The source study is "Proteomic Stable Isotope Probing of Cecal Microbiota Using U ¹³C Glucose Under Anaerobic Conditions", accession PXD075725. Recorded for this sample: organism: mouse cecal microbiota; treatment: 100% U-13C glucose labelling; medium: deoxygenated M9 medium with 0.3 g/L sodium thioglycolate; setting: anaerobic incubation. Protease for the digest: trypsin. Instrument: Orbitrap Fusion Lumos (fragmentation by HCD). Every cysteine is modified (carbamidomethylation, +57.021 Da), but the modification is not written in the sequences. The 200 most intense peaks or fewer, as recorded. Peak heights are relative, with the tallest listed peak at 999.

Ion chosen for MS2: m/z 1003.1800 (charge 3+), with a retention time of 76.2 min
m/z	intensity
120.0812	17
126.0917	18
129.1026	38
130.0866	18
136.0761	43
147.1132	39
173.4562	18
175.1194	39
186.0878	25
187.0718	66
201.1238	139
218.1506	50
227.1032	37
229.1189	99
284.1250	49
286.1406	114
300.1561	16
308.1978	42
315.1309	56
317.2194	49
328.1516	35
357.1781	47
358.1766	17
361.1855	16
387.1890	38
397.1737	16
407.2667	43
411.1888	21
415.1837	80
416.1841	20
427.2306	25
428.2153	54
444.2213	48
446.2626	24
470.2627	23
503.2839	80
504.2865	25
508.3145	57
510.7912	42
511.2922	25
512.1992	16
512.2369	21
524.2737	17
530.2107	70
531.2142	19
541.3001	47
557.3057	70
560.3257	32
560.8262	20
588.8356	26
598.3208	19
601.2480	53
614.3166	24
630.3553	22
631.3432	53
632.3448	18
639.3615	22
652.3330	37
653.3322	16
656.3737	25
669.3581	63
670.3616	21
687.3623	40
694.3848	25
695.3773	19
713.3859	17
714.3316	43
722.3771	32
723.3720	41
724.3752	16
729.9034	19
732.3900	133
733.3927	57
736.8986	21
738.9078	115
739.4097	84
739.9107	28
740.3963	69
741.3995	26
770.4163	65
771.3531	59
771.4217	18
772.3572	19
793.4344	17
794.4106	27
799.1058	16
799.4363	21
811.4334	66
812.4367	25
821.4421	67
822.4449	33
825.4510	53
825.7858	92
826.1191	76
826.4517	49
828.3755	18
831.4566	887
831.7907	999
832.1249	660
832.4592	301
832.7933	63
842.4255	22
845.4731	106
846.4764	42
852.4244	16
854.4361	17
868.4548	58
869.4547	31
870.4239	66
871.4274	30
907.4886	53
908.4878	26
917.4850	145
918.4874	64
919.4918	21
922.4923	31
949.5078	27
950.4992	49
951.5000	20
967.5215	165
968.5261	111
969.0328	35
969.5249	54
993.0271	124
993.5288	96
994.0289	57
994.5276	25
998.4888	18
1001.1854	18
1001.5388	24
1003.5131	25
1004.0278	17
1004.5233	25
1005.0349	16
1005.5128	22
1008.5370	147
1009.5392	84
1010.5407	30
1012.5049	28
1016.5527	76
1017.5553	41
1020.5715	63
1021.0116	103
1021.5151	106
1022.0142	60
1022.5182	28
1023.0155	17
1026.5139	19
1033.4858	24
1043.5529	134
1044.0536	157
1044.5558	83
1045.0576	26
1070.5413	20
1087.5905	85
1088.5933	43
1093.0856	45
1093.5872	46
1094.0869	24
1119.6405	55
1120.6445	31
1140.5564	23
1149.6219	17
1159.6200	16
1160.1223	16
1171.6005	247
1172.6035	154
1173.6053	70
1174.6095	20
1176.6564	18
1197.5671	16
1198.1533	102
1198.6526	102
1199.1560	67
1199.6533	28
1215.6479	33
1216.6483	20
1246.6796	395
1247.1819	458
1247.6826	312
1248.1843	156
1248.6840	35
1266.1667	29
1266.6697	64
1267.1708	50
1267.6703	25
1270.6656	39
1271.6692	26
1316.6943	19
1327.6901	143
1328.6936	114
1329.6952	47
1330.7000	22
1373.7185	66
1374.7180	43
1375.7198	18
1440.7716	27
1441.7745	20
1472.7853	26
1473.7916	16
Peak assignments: 129.10 (y(1)-H2O) | 130.09 (y(1)-NH3) | 136.08 (immonium Y) | 147.11 (y(1)) | 186.09 (b(2)) | 201.12 (y(2)-NH3) | 218.15 (y(2)) | 286.14 (internal-GEV) | 300.16 (internal-DAL) | 315.13 (b(3)) | 317.22 (y(3)) | 328.15 (internal-PET) | 357.18 (internal-NEL) | 387.19 (internal-SDAL) | 411.19 (b(4)-NH3) | 415.18 (internal-PETS) | 416.18 (internal-PETS isotope) | 428.22 (b(4)) | 446.26 (y(4)) | 470.26 (internal-NELL) | 503.28 (y(5)) | 504.29 (y(5) isotope) | 524.27 (b(5)-NH3) | 530.21 (internal-PETSD) | 531.21 (internal-PETSD isotope) | 541.30 (b(5)) | 598.32 (b(6)) | 601.25 (internal-PETSDA) | 614.32 (y(6)-NH3) | 631.34 (y(6)) | 632.34 (y(6) isotope) | 652.33 (b(7)-NH3) | 653.33 (b(7)-NH3 isotope) | 669.36 (b(7)) | 670.36 (b(7) isotope) | 723.37 (b(8)-NH3) | 724.38 (b(8)-NH3 isotope) | 732.39 (y(7)) | 733.39 (y(7) isotope) | 740.40 (b(8)) | 741.40 (b(8) isotope) | 794.41 (b(9)-NH3) | 811.43 (b(9)) | 812.44 (b(9) isotope) | 845.47 (y(8)) | 846.48 (y(8) isotope) | 868.45 (b(10)) | 869.45 (b(10) isotope) | 949.51 (b(11)-H2O) | 950.50 (b(11)-NH3) | 951.50 (b(11)-NH3 isotope) | 967.52 (b(11)) | 968.53 (b(11) isotope) | 969.52 (b(11) 2nd isotope) | 1008.54 (y(9)) | 1009.54 (y(9) isotope) | 1010.54 (y(9) 2nd isotope) | 1012.50 (y(19)-NH3 2+) | 1021.01 (y(19) 2+) | 1021.52 (y(19) 2+ isotope) | 1022.01 (y(19) 2+ 2nd isotope) | 1022.52 (y(19) 2+ 3rd isotope) | 1070.54 (y(20) 2+) | 1171.60 (y(10)) | 1172.60 (y(10) isotope) | 1173.61 (y(10) 2nd isotope) | 1174.61 (y(10) 3rd isotope) | 1270.67 (y(11)) | 1271.67 (y(11) isotope) | 1327.69 (y(12)) | 1328.69 (y(12) isotope) | 1329.70 (y(12) 2nd isotope) | 1330.70 (y(12) 3rd isotope) | 1440.77 (y(13)) | 1441.77 (y(13) isotope)
Putative peptide: ANELLGAAAGVPETSDALGVYYLTQGEVAK
Estimated confidence: secure, 99%
Mods: none
Monoisotopic mass: 3006.5186 Da
Error: -0.1 ppm
Backbone bonds with an ion: 23 of 29
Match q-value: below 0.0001